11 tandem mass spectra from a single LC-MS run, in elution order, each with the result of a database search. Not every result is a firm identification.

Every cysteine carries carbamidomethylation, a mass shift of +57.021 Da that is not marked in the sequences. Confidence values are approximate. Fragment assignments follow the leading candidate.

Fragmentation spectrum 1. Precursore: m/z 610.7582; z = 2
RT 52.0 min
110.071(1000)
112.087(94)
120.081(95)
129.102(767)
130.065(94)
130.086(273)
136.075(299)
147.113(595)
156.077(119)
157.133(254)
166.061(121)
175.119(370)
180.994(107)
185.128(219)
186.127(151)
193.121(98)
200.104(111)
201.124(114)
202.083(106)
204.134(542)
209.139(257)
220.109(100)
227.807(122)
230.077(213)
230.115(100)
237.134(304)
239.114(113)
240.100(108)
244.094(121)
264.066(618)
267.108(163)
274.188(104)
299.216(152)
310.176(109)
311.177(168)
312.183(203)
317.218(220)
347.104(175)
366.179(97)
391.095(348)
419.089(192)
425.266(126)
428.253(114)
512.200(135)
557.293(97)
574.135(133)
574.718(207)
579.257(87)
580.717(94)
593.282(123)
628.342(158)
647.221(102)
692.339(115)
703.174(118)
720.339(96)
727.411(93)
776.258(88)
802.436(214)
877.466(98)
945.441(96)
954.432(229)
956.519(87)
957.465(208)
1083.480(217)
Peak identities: y(1) (147.11), y(2) (204.13), y(3) (317.22), y(7) (802.44), b(2) (237.13), b(3) (419.09), y(1)-18 (129.10), y(1)-17 (130.09), y(4)-18 (428.25), y(5)-18 (557.29), a(2) (209.14), a(3) (391.10), imm H (110.07)
Peptide: VHELNEEIGK with an iron(III) ion in place of three protons (+52.911 Da) (unlocalised) (90%)

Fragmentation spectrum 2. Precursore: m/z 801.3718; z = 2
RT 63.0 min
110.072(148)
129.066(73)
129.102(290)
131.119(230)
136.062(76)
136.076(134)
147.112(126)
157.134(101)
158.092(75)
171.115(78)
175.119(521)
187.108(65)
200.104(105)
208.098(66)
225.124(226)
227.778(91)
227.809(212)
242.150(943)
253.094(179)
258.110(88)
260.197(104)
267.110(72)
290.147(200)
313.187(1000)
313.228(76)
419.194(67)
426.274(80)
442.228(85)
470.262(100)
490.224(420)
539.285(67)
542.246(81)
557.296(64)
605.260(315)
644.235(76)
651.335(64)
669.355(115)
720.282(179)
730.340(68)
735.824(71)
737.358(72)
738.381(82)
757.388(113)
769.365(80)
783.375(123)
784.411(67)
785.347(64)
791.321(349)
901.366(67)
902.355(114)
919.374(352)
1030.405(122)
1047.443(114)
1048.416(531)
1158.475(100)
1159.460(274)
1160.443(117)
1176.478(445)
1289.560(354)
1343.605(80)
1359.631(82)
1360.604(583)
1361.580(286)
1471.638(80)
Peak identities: y(1) (175.12), y(2) (290.15), y(3) (419.19), y(4) (490.22), y(5) (605.26), y(6) (720.28), y(7) (791.32), y(8) (919.37), y(9) (1048.42), y(10) (1176.48), y(11) (1289.56), y(12) (1360.60), b(2) (242.15), b(3) (313.19), b(4) (426.27), y(1)-17 (158.09), y(8)-18 (901.37), y(8)-17 (902.36), y(9)-18 (1030.41), y(10)-18 (1158.48), y(10)-17 (1159.46), y(13)-17 (1471.64), y(13)-18(2+) (735.82), b(2)-17 (225.12), int(QA) (200.10), int(QQ(deam)) (258.11), int(ALQQ(deam)) (442.23)
Peptide: IQALQQ(deam)QADDAEDR (95%) or IQALQ(deam)QQADDAEDR (5%)
Monoisotopic mass: 1600.7329 Da | Source protein: Tropomyosin alpha-4 chain (Tpm4, Q6IRU2) | Order not shown by the fragments: I1-Q2

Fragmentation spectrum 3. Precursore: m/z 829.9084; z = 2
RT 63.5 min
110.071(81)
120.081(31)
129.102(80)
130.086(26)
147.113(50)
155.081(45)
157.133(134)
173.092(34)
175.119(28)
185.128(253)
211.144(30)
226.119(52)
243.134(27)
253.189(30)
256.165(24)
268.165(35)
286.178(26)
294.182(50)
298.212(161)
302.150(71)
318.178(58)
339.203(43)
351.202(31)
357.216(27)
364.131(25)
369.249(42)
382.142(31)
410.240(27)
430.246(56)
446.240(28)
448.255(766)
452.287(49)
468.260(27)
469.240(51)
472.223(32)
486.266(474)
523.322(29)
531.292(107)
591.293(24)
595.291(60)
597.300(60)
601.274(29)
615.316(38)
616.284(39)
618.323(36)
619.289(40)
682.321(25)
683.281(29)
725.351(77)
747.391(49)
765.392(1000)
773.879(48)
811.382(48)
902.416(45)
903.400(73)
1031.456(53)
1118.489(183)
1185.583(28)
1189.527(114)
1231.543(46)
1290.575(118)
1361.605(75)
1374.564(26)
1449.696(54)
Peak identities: y(1) (147.11), y(3) (318.18), y(5) (486.27), y(8) (903.40), y(9) (1031.46), y(10) (1118.49), y(11) (1189.53), y(12) (1290.58), y(13) (1361.61), b(2) (185.13), b(3) (298.21), b(4) (369.25), y(1)-18 (129.10), y(1)-17 (130.09), y(5)-17 (469.24), b(5)-18 (452.29), b(6)-18 (523.32), a(2) (157.13), int(PAG) (226.12), int(LAT-18) (268.17), int(LAT) (286.18), int(LATA) (357.22)
Peptide: ALLATASQCQQ(deam)PAGNK (70%) or ALLATASQ(deam)CQQPAGNK (20%) or ALLATASQCQ(deam)QPAGNK (10%)
Source protein: Adenylyl cyclase-associated protein 1 (Cap1, P40124)

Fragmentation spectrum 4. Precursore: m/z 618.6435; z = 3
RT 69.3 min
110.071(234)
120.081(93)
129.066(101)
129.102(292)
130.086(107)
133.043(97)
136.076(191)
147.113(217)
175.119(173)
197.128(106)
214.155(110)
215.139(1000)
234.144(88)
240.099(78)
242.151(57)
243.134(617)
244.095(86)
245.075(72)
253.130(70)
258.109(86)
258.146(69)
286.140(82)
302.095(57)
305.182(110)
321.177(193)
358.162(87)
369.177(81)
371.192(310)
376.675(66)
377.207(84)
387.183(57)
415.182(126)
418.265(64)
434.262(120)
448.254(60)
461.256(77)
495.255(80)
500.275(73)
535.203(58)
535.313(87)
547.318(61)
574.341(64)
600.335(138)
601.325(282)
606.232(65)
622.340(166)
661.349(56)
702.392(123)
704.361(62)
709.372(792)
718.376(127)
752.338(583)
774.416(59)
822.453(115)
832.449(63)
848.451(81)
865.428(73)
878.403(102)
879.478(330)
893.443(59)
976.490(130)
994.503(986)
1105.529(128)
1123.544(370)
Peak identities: y(1) (147.11), y(3) (305.18), y(4) (418.27), y(6) (661.35), y(7) (718.38), y(8) (878.40), b(2) (243.13), y(1)-18 (129.10), y(1)-17 (130.09), b(4)-18 (461.26), b(6)-18 (702.39), b(7)-17 (774.42), a(2) (215.14), imm H (110.07), imm C(cam) (133.04)
Peptide: EIVHIQAGQCGNQ(deam)IGTK (70%) or EIVHIQAGQCGN(deam)QIGTK (25%)
Source protein: Tubulin beta-6 chain (Tubb6, Q922F4)

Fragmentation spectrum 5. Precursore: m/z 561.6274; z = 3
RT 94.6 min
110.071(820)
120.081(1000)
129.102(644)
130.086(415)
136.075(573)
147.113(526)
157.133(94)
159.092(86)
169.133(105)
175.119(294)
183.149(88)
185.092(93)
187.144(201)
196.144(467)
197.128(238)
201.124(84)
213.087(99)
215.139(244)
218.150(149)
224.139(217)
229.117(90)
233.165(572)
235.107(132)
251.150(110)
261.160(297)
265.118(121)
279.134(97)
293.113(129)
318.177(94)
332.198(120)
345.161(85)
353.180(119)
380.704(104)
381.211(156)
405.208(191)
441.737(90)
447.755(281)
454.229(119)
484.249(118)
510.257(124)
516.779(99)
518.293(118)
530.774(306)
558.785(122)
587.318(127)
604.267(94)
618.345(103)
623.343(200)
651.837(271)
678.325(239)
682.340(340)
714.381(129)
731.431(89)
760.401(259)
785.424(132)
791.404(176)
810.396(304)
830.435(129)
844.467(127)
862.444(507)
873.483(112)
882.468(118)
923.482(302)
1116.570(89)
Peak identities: y(1) (147.11), y(2) (218.15), y(3) (381.21), y(4) (510.26), y(5) (623.34), y(6) (760.40), y(6)(2+) (380.70), y(7) (873.48), y(9) (1116.57), y(9)(2+) (558.79), b(3) (353.18), b(4) (454.23), b(6) (682.34), b(7) (810.40), b(8) (923.48), b(9)(2+) (530.77), b(10)(2+) (587.32), b(11)(2+) (651.84), y(1)-18 (129.10), y(1)-17 (130.09), y(2)-17 (201.12), b(2)-18 (224.14), int(E(-h2o)T-28) (185.09), int(TI-28) (187.14), int(TI-18) (197.13), int(E(-h2o)T) (213.09), int(TI) (215.14), int(ID) (229.12), int(YA) (235.11), int(LH) (251.15), int(EY-28) (265.12), int(EY) (293.11), imm H (110.07), imm Y (136.08)
Peptide: QLE(-h2o)TIDQLHLEYAK (45%) or QLET(-h2o)IDQLHLEYAK (45%)
Source protein: Alpha-actinin-4 (Actn4, P57780)

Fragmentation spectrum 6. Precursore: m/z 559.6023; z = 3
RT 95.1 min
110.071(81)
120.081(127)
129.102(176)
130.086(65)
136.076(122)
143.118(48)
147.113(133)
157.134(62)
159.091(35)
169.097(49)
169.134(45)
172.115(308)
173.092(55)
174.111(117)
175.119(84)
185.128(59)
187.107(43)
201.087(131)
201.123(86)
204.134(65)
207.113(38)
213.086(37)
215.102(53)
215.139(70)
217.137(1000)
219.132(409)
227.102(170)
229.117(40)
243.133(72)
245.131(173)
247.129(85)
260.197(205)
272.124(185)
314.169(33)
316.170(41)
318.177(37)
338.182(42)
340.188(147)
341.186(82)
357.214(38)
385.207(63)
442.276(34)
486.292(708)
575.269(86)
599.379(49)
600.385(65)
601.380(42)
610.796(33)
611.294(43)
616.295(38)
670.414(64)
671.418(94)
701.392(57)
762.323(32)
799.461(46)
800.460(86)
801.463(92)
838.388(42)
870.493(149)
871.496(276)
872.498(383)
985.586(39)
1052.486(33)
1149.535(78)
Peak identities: y(1) (147.11), y(2) (204.13), y(6) (616.30), y(10) (1052.49), y(11) (1149.54), y(11)(2+) (575.27), y(12)(2+) (610.80), b(2) (215.10), b(7) (762.32), y(1)-18 (129.10), y(1)-17 (130.09), a(2) (187.11), y(12)(2+) isotope (611.29)
Peptide: VDIEAPDVSIEGPEGK with a sodium ion in place of a proton (+21.982 Da) (unlocalised) (40%)

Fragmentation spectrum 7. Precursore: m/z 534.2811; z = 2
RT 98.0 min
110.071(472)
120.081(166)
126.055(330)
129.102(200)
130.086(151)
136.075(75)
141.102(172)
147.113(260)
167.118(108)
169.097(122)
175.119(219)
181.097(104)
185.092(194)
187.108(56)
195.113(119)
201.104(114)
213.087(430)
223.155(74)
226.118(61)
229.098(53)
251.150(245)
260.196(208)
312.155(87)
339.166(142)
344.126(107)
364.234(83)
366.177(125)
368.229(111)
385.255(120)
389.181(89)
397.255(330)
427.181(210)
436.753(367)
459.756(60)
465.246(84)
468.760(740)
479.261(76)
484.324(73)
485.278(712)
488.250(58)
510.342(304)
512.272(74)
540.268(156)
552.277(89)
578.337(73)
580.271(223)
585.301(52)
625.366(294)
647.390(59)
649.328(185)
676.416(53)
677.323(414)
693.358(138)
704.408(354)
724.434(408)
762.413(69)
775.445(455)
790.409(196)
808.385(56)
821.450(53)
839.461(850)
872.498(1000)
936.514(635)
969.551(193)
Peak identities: y(1) (147.11), y(2) (260.20), y(3) (397.26), y(4) (510.34), y(5) (625.37), y(6) (724.43), y(7) (839.46), y(8) (936.51), y(8)(2+) (468.76), b(2) (229.10), b(3) (344.13), y(1)-18 (129.10), y(1)-17 (130.09), y(7)-18 (821.45), y(8)-18(2+) (459.76), a(2) (201.10), int(PDV) (312.16), int(LHI) (364.23), int(DLH) (366.18), int(PDVD) (427.18), int(VDLH) (465.25), int(DLHI) (479.26), int(PDVDL) (540.27), int(PDVDLH) (677.32), imm H (110.07)
Peptide: MPDVDLHIK (50%) or MPDVDLHLK (50%)

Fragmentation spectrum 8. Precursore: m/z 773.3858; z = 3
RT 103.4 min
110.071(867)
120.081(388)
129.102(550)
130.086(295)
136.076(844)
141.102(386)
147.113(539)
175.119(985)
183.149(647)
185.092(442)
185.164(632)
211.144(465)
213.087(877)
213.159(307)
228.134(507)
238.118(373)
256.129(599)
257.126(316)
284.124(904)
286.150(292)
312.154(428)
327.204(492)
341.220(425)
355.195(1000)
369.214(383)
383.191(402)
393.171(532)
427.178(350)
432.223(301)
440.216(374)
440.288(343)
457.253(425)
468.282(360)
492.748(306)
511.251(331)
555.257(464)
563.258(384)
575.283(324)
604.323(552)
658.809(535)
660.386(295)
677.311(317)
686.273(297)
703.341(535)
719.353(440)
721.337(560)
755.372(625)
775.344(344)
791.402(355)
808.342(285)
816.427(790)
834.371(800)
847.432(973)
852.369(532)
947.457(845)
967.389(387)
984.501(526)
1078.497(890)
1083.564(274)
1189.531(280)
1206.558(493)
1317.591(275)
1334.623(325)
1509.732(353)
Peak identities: y(1) (147.11), y(7) (847.43), y(8)(2+) (492.75), y(9) (1083.56), y(13) (1509.73), y(13)(2+) (755.37), b(3) (284.12), b(4) (383.19), b(5) (511.25), y(1)-18 (129.10), y(1)-17 (130.09), b(8)-18 (791.40), a(2) (141.10), a(3) (256.13), a(4) (355.20), int(PDV) (312.15), int(VQL) (341.22), int(PDVQ) (440.22), imm H (110.07)
Peptide: APDVQLNAPDVDVHGPEW(kyn)NLK (35%)

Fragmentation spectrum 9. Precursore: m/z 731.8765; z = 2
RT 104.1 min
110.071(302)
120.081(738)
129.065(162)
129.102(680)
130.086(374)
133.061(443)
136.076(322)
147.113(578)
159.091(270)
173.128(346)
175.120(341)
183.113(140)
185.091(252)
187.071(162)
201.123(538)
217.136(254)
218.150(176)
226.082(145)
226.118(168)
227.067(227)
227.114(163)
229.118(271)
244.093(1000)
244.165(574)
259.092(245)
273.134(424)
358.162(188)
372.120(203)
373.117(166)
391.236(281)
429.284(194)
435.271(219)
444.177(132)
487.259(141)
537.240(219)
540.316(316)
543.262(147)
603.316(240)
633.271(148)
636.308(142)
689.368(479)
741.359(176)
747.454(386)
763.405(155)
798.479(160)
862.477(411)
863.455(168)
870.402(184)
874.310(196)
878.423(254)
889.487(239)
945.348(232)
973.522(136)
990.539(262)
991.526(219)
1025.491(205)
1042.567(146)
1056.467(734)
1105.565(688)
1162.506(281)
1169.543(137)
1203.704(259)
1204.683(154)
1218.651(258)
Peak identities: y(1) (175.12), y(3) (435.27), y(6) (747.45), y(7) (862.48), y(8) (990.54), y(9) (1105.57), y(10) (1218.65), b(2) (244.09), y(8)-17 (973.52), y(8)-17(2+) (487.26), b(2)-18 (226.08), b(2)-17 (227.07), imm F (120.08)
Peptide: DQIDQDAQIFIR as its M+1 isotope (99%)
Monoisotopic mass: 1460.7260 Da | Source protein: Syntaxin-18 (Stx18, Q8VDS8) | Order not shown by the fragments: D1-Q2, A7-I9, F10-I11

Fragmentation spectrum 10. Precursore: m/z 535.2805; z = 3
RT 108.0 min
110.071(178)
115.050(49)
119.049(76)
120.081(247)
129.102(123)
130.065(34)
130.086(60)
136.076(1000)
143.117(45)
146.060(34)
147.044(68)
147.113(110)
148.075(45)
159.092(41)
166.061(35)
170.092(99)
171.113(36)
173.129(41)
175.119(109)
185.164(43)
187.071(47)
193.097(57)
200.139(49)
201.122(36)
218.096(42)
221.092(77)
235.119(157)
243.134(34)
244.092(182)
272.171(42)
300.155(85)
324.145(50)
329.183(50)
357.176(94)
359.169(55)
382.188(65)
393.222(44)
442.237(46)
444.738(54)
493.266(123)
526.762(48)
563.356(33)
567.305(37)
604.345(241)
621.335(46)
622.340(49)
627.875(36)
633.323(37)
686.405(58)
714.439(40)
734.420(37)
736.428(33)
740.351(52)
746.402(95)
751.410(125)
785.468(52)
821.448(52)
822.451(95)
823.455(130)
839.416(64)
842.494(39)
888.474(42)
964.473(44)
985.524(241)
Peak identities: y(1) (147.11), y(5) (604.35), y(6) (751.41), y(7) (888.47), y(7)(2+) (444.74), y(8) (985.52), y(8)(2+) (493.27), b(2) (221.09), y(1)-18 (129.10), y(1)-17 (130.09), a(2) (193.10), int(GG) (115.05), int(GE) (187.07), int(PH) (235.12), int(EL) (243.13), int(GGE) (244.09), int(GEL) (300.16), int(GGEL) (357.18), int(PAW(kyn)) (359.17), int(PHF) (382.19), int(PHFPAW(kyn)) (740.35), imm H (110.07), imm F (120.08), imm Y (136.08), imm W (159.09)
Peptide: YGGELVPHFPAW(kyn)VK (35%)

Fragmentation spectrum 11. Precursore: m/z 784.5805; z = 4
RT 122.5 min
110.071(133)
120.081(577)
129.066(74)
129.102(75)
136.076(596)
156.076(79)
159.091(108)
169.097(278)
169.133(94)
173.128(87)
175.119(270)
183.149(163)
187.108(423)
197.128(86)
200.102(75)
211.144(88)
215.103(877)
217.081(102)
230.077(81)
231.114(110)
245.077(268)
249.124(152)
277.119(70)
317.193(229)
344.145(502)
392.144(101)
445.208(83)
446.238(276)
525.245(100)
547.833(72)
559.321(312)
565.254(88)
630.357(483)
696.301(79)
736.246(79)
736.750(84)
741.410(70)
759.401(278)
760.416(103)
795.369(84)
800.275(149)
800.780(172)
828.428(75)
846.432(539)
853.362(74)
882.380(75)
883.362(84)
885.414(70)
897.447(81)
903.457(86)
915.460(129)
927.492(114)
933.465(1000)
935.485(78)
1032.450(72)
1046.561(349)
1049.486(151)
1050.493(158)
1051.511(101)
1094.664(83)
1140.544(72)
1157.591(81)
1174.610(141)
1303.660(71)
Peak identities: y(1) (175.12), y(3) (317.19), y(4) (446.24), y(5) (559.32), y(6) (630.36), y(7) (759.40), y(8) (846.43), y(9) (933.47), y(10) (1046.56), y(11) (1174.61), y(12) (1303.66), b(2) (215.10), b(3) (344.15), y(8)-18 (828.43), y(9)-18 (915.46), y(11)-17 (1157.59), a(2) (187.11), int(PL-28) (183.15), int(PL) (211.14), int(SE) (217.08), int(MV) (231.11), int(DE) (245.08), int(EF-28) (249.12), int(EF) (277.12), int(DEF) (392.14), int(PLCGH) (565.25), int(PLCGHM) (696.30), imm H (110.07), imm F (120.08), imm Y (136.08)
Peptide: VDEFPLCGHMVSDEYEQLSSEALEAAR, carrying an iron(III) ion in place of three protons (+52.911 Da) at an undetermined site (90%)

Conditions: The analysed material came from Mus musculus. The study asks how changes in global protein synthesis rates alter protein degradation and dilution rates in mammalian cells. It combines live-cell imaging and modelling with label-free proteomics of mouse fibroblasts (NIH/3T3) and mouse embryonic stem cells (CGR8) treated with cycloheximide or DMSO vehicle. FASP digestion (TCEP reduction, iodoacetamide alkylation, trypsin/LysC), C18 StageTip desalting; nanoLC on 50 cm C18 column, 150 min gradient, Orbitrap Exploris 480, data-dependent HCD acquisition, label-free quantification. Protein cleavage by trypsin. Which instrument and fragmentation? Orbitrap Exploris 480 and HCD.